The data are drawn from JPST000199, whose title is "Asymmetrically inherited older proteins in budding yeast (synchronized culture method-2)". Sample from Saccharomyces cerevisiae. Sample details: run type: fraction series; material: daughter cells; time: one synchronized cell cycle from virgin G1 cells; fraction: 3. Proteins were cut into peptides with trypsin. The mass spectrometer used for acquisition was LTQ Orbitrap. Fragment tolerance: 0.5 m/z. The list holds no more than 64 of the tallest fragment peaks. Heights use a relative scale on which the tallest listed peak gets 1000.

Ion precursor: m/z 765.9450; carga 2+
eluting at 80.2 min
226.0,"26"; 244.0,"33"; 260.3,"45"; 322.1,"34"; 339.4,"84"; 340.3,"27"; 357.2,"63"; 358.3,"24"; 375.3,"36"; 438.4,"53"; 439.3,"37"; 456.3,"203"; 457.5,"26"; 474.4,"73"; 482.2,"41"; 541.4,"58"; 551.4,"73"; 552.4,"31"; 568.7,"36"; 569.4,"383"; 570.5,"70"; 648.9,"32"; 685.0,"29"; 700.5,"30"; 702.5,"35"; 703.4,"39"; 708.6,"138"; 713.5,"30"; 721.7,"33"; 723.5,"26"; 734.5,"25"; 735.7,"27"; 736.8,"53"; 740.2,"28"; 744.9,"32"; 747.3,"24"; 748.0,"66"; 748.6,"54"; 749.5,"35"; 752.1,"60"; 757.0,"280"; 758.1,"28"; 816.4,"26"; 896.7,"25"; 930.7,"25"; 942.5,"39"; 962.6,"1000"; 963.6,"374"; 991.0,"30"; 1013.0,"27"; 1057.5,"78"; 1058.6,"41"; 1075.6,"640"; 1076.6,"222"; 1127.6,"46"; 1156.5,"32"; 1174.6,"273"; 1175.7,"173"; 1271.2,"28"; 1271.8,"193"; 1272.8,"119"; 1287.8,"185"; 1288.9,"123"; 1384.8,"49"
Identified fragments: 244.0 b2, 260.3 y2, 339.4 b3-H2O, 375.3 y3, 438.4 b4-H2O, 456.3 b4, 457.5 b4 M+1, 474.4 y4, 541.4 a5, 551.4 b5-H2O, 569.4 b5, 570.5 b5 M+1, 702.5 y6, 708.6 y12 2+, 757.0 parent-H2O 2+, 942.5 b8, 962.6 y8, 963.6 y8 M+1, 1075.6 y9, 1076.6 y9 M+1, 1174.6 y10, 1175.7 y10 M+1, 1271.8 b11, 1272.8 b11 M+1, 1287.8 y11, 1288.9 y11 M+1, 1384.8 b12
Best match: DKLVLPYLDVDLK, probability 99%
Modifications: none; Calculated monoisotopic mass: 1529.8705 Da; Share of listed intensity explained: 79%; Bonds covered: 11 of 12; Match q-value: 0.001; Protein match: Isocitrate dehydrogenase [NADP] cytoplasmic (IDP2, P41939)